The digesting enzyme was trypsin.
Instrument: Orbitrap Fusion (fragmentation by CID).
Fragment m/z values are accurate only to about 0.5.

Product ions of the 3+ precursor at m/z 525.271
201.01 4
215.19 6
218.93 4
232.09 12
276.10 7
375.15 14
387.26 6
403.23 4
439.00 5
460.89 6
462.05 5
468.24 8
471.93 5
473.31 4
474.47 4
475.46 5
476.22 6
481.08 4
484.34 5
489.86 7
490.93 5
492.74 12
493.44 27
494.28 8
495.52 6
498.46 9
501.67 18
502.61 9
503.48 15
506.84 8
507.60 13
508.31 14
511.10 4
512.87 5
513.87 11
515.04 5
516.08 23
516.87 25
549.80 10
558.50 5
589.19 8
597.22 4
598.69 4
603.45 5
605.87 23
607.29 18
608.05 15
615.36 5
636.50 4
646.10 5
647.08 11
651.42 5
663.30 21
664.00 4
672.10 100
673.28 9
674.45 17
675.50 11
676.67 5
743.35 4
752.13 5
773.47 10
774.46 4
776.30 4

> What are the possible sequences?
1. AC[+57.0215]EDIKQNGGNVIR	0.99

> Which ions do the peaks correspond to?
672.10 y12++ | 493.44 y9++ | 607.29 y11++ | 232.09 b2+ | 549.80 y10++ | 589.19 b5+ | 387.26 y3+ | 476.22 b4+ | 615.36 y6+

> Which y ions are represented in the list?
y3, y6, y9, y10, y11 and y12.

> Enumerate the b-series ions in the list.
b2, b4 and b5.